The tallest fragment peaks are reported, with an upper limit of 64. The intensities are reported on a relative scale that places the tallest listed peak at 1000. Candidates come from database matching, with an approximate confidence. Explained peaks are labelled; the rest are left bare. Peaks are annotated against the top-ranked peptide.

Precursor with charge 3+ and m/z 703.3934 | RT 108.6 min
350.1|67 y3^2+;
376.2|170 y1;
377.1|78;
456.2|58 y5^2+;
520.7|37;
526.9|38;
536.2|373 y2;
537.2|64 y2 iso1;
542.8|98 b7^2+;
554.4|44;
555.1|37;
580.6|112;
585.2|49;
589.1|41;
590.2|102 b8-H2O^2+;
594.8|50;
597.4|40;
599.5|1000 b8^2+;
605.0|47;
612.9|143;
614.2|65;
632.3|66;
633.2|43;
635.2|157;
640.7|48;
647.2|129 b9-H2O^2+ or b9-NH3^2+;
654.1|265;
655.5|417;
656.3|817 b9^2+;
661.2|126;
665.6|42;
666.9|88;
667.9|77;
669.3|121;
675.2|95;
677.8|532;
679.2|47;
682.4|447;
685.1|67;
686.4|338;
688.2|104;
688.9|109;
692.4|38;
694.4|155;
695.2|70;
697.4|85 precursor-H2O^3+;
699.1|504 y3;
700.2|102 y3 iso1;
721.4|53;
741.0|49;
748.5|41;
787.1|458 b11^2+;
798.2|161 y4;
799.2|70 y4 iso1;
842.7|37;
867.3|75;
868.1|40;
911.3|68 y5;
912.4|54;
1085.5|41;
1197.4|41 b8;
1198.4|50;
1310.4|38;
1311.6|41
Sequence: (tmt)-AFFLFDNLLVYC(cam)K(tmt)
Reliability: confident, 99%
Backbone bonds with an ion: 6 of 12; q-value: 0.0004; Protein match: Phosphatidylinositol 3,4,5-trisphosphate-dependent Rac exchanger 1 protein (Prex1, Q69ZK0); Position in protein: 285-297; Measured neutral mass: 2107.158 Da

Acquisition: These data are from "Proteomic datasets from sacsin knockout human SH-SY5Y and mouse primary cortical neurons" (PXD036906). Source organism: Mus musculus. The sample was digested using trypsin. Fragmentation used: CID. Low-resolution MS/MS; allow 0.5 m/z on fragment masses.